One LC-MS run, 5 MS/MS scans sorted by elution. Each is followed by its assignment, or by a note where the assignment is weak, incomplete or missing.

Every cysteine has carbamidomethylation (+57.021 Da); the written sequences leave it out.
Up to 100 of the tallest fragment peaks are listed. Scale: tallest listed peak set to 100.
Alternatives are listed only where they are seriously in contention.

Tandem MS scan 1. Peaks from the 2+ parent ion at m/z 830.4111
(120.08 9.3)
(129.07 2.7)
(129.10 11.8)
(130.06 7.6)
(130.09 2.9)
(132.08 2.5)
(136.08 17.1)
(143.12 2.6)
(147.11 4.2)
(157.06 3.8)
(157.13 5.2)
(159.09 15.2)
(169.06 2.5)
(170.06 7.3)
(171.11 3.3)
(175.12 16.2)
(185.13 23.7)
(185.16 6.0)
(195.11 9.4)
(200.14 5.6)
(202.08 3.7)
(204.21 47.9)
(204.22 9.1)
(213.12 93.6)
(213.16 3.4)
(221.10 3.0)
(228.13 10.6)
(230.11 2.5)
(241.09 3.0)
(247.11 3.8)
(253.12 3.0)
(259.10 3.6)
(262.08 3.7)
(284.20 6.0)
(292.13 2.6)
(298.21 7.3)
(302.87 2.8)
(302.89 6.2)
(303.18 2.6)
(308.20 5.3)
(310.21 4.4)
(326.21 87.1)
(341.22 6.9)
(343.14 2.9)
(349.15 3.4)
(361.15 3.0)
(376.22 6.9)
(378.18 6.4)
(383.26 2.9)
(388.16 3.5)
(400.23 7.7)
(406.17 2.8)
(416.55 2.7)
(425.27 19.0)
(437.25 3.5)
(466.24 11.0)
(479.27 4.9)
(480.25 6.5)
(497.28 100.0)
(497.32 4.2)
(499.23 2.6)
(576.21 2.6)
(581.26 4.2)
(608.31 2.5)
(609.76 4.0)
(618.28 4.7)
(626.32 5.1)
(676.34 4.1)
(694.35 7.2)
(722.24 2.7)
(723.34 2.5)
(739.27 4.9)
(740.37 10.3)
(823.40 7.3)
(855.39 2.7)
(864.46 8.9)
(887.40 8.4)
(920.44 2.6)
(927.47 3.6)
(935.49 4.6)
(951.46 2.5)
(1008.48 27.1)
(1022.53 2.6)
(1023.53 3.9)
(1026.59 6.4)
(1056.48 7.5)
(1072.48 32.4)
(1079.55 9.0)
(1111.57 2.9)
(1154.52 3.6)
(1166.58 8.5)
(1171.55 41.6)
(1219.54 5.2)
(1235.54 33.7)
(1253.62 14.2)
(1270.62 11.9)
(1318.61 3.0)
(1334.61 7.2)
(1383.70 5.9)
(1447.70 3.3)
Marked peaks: internal GA (129.07), imm. Y (136.08), y1 (175.12), a2 (185.13), internal LV-CO (185.16), b2-H2O (195.11), b2 (213.12), internal LV (213.16), internal M[Oxidation]N (262.08), internal ALV (284.20), a3 (298.21), y3 (303.18), b3-H2O (308.20), b3 (326.21), internal YGQ (349.15), y4 (400.23), b4 (425.27), y5-NH3 (480.25), y5 (497.28), y9-H2O^2+ (499.23), y6-H2O (608.31), y11-NH3^2+ (609.76), y11^2+ (618.28), y6 (626.32), y7-NH3 (723.34), y7 (740.37), y8-CH4SO (823.40), y8 (887.40), y9-CH4SO (951.46), y10-CH4SO (1008.48), y10 (1072.48), y11-CH4SO (1171.55), y11 (1235.54), y12-CH4SO (1270.62), y12 (1334.61), y13-CH4SO (1383.70), y13 (1447.70)
Possible peptides:
1. [Acetyl]-VALVYGQM[Oxidation]NEPPGAR | very likely
Chemical formula: C72H114N20O23S | Error: -0.6 ppm

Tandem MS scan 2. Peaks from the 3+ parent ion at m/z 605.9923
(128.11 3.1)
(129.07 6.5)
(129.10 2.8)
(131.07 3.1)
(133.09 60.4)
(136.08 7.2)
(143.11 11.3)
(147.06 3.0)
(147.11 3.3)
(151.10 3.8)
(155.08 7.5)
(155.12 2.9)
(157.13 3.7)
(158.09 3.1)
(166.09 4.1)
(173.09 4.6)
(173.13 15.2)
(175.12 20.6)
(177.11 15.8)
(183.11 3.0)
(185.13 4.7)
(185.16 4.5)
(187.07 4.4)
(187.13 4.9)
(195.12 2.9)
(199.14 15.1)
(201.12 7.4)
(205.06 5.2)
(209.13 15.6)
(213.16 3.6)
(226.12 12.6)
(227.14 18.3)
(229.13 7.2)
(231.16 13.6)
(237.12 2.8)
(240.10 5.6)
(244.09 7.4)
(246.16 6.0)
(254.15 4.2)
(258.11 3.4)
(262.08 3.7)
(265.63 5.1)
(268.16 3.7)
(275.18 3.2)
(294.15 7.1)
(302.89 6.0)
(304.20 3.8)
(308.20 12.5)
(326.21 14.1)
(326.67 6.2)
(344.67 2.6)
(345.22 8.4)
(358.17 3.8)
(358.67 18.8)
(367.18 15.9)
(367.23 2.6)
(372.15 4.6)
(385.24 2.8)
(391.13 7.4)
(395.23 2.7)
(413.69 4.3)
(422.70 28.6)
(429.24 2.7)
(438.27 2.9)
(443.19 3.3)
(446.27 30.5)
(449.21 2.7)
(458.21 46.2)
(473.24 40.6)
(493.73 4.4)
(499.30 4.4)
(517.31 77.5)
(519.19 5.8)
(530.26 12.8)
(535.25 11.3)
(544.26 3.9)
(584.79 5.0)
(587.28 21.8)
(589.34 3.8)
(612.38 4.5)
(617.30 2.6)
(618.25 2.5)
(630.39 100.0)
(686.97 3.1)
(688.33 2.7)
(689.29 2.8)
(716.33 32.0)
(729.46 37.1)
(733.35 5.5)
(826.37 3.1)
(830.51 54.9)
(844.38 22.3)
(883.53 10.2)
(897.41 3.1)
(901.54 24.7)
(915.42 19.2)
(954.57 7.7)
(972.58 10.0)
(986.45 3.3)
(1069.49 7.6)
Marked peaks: internal AT-H2O (155.08), internal LA-CO (157.13), y1-NH3 (158.09), internal AT (173.09), internal TV-CO (173.13), y1 (175.12), internal TV-H2O (183.11), internal LA (185.13), internal VL-CO (185.16), internal GE (187.07), a2 (199.14), internal TV (201.12), internal M[Oxidation]G (205.06), b2-H2O (209.13), internal VL (213.16), b2 (227.14), y2-NH3 (229.13), internal EQ-H2O (240.10), internal GGE (244.09), y2 (246.16), internal EQ (258.11), internal M[Oxidation]GG (262.08), b3-H2O (308.20), b3 (326.21), y3 (345.22), internal GGEQ (372.15), internal ATVL (385.24), internal M[Oxidation]GGE (391.13), y4-NH3 (429.24), y4 (446.27), b4 (473.24), y5-H2O (499.30), y5 (517.31), b5 (530.26), b6 (587.28), y6-H2O (612.38), y6 (630.39), a7 (688.33), b7 (716.33), y7 (729.46), b8-H2O (826.37), y8 (830.51), b8 (844.38), y9-H2O (883.53), b9-H2O (897.41), y9 (901.54), b9 (915.42), y10-H2O (954.57), y10 (972.58), b10 (986.45), b11-H2O (1069.49)
Possible peptides:
1. [Delta:H(2)C(2)]-ISVM[Oxidation]GGEQAATVLATVAR | very likely
Error: -0.5 ppm

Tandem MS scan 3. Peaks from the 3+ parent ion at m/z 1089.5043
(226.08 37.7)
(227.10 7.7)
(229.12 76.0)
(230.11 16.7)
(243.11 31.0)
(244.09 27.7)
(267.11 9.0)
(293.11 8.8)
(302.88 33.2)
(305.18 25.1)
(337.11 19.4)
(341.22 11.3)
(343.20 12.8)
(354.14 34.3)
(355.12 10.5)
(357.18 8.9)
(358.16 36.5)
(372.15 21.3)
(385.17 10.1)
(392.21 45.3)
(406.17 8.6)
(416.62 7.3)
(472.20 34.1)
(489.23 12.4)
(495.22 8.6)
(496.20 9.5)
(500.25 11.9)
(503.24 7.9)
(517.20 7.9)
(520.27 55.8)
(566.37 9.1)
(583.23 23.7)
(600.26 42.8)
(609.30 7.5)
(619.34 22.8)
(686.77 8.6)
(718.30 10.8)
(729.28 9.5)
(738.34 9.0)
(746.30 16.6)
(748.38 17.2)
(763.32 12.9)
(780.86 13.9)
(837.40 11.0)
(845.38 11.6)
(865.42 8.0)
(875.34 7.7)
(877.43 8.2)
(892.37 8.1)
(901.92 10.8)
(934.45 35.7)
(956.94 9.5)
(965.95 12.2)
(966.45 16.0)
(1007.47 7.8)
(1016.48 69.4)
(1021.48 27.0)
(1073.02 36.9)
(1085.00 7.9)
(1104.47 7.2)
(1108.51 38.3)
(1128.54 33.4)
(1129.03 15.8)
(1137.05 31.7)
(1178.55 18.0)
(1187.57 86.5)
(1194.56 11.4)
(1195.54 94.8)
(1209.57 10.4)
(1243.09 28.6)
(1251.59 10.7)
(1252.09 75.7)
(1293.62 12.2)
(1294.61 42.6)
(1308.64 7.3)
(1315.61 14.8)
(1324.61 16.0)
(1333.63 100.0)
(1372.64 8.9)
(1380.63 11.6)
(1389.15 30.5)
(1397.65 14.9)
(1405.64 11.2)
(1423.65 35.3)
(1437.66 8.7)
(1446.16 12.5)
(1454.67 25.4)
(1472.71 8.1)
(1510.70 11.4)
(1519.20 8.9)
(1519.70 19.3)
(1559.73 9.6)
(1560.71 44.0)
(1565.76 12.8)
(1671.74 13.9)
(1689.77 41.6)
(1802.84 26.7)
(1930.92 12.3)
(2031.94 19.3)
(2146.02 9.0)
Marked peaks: internal EN-H2O (226.08), b2 (229.12), internal TQ (230.11), internal NQ (243.11), internal EN (244.09), internal EH (267.11), internal YE (293.11), y3 (305.18), internal TQI (343.20), internal ENQ-H2O (354.14), internal IEN (357.18), b3 (358.16), internal ENQ (372.15), y4 (392.21), internal NQY (406.17), b4 (472.20), internal EHEV (495.22), y5-NH3 (503.24), y5 (520.27), b5-NH3 (583.23), b5 (600.26), y6 (619.34), b6-NH3 (746.30), y7 (748.38), b6 (763.32), y15^2+ (780.86), y16^2+ (845.38), b7-NH3 (875.34), y8 (877.43), b7 (892.37), y17^2+ (901.92), y9 (934.45), y18-H2O^2+ (956.94), y18^2+ (965.95), y18^2+ isotope (966.45), y19-H2O^2+ (1007.47), y19^2+ (1016.48), y10 (1021.48), y20^2+ (1073.02), y11 (1108.51), y21-NH3^2+ (1128.54), y21^2+ (1137.05), y22-H2O^2+ (1178.55), y22^2+ (1187.57), y12 (1195.54), y23-H2O^2+ (1243.09), y23^2+ (1252.09), y13 (1294.61), y24-H2O^2+ (1324.61), y24^2+ (1333.63), y25-NH3^2+ (1389.15), y25^2+ (1397.65), y14-H2O (1405.64), y14 (1423.65), b25^2+ (1437.66), y26-NH3^2+ (1446.16), y26^2+ (1454.67), y27^2+ (1519.20), y27^2+ isotope (1519.70), b13-NH3 (1559.73), y15 (1560.71), y16-H2O (1671.74), y16 (1689.77), y17 (1802.84), y19 (2031.94)
Possible peptides:
1. DIENQYETQITQIEHEVSSSGQ[Deamidated]EVQSSAK selected as M+1 | very likely
Chemical formula: C135H213N37O57

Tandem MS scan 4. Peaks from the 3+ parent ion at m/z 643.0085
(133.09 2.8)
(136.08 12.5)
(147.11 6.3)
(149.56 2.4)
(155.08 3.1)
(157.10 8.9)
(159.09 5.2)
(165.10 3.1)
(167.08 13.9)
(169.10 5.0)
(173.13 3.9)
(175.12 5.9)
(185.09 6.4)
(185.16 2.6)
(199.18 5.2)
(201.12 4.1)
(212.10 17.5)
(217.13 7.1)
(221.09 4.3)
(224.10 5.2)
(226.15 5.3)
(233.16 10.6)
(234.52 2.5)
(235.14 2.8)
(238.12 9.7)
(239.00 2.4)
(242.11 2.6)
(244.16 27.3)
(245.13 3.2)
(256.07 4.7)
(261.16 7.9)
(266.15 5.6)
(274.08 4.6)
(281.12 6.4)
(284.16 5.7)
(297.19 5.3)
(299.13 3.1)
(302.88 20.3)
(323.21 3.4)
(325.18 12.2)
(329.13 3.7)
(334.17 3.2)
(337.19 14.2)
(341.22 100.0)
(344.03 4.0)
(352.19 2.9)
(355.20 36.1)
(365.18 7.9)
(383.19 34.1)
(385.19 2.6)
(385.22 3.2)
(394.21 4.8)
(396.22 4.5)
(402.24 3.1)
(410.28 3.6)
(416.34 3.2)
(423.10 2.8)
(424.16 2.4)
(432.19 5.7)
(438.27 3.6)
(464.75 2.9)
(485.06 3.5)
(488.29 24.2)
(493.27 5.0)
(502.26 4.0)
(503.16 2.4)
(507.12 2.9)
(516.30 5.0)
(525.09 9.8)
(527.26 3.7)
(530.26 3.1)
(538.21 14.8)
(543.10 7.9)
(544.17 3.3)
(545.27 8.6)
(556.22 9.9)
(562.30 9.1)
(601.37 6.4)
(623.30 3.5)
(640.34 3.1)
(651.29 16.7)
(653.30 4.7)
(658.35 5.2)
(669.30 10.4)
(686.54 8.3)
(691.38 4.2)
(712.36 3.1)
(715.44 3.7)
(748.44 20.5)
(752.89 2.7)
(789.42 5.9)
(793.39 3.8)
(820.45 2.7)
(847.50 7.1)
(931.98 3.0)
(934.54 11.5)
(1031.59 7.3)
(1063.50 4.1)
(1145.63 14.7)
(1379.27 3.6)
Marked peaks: y1 (147.11), internal GGP (212.10), internal GPS-H2O (224.10), y2-H2O (226.15), internal GPS (242.11), y2 (244.16), b2-H2O (256.07), internal PSV-H2O (266.15), b2 (274.08), internal PSV (284.16), internal GGPS (299.13), y3-H2O (323.21), internal PNL (325.18), internal SVF (334.17), y3 (341.22), internal APNL (396.22), internal PNLL (438.27), y4 (488.29), y9^2+ (516.30), b5-H2O (538.21), b5 (556.22), y5 (601.37), b6-H2O (651.29), b6 (669.30), internal PSVFIF (691.38), y6 (748.44), y7 (847.50), y8 (934.54), y9 (1031.59), y11 (1145.63)
Possible peptides:
1. CP[Oxidation]APNLLGGPSVFIFPPK | toss-up
2. CPAP[Oxidation]NLLGGPSVFIFPPK | long shot
Localization is not certain.

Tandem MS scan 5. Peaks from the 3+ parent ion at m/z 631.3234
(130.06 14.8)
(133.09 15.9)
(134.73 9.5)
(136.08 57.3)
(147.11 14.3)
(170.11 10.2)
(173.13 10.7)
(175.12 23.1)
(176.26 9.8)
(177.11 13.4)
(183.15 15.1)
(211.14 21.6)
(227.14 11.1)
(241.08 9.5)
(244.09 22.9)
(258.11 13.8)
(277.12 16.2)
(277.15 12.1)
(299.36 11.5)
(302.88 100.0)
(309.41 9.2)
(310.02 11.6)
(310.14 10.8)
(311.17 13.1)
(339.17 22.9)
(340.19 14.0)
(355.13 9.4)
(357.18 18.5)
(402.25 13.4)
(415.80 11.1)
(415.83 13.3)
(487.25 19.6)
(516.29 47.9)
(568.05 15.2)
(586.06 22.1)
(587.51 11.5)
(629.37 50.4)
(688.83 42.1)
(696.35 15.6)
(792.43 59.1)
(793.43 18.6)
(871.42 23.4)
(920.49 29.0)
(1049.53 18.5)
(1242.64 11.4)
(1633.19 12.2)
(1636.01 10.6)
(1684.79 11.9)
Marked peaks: imm. Y (136.08), y1 (175.12), b2 (244.09), b3-H2O (339.17), internal LEP (340.19), b3 (357.18), y3 (402.25), internal EPLF (487.25), y4 (516.29), y5 (629.37), b6 (696.35), y6 (792.43), y7 (920.49), y8 (1049.53)
Possible peptides:
1. Q[Deamidated]NLEPLFEQYINNLR | likely
2. QN[Deamidated]LEPLFEQYINNLR | long shot
Localization is not certain.

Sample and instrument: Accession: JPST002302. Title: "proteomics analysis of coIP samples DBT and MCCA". The sample under study is from Mus musculus. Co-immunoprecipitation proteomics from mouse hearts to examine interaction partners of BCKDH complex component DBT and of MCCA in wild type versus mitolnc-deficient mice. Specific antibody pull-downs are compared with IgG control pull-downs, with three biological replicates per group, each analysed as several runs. Recorded for this sample: genotype: wild type; treatment: anti-MCCA antibody pull-down. Proteolytic enzyme: trypsin. Which instrument and fragmentation? Q Exactive and HCD.